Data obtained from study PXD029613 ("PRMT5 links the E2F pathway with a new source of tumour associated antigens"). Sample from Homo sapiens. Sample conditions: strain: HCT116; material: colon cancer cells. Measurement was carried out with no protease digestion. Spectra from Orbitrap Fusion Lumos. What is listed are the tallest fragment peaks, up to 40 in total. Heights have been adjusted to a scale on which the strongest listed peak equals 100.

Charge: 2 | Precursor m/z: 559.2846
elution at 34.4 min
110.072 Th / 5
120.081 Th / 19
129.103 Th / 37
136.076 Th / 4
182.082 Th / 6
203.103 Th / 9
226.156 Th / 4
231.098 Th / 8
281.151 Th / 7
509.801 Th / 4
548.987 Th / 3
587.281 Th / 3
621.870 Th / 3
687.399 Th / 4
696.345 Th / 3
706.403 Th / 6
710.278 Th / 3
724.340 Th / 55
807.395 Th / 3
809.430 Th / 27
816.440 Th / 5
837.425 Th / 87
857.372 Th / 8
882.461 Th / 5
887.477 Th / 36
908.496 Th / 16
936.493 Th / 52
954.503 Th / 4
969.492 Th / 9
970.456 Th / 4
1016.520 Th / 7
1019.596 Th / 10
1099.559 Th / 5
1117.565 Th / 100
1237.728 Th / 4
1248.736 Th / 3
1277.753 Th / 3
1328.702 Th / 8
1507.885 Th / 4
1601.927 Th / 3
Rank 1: TEAERHLVY
Est. probability: 99%
Modifications: none
Precursor mass error: -1.5 ppm
Share of listed intensity explained: 74%
Backbone bonds with an ion: 8 of 8
Source protein: N-lysine methyltransferase SETD6 (SETD6, Q8TBK2)
Species: Homo sapiens
Observed mass: 1116.555 Da
Residues the ladder does not order: none
Assignments:
110.072 Th / 5 (immonium H)
120.081 Th / 19 (?)
129.103 Th / 37 (?)
136.076 Th / 4 (immonium Y)
182.082 Th / 6 (y1+)
203.103 Th / 9 (a2+)
226.156 Th / 4 (?)
231.098 Th / 8 (b2+)
281.151 Th / 7 (y2+)
509.801 Th / 4 (?)
548.987 Th / 3 (?)
587.281 Th / 3 (b5+)
621.870 Th / 3 (?)
687.399 Th / 4 (y5+)
696.345 Th / 3 (a6+)
706.403 Th / 6 (?)
710.278 Th / 3 (?)
724.340 Th / 55 (b6+)
807.395 Th / 3 (?)
809.430 Th / 27 (a7+)
816.440 Th / 5 (y6+)
837.425 Th / 87 (b7+)
857.372 Th / 8 (?)
882.461 Th / 5 (?)
887.477 Th / 36 (y7+)
908.496 Th / 16 (a8+)
936.493 Th / 52 (b8+)
954.503 Th / 4 (?)
969.492 Th / 9 (?)
970.456 Th / 4 (?)
1016.520 Th / 7 (y8+)
1019.596 Th / 10 (?)
1099.559 Th / 5 (?)
1117.565 Th / 100 (precursor+)
1237.728 Th / 4 (?)
1248.736 Th / 3 (?)
1277.753 Th / 3 (?)
1328.702 Th / 8 (?)
1507.885 Th / 4 (?)
1601.927 Th / 3 (?)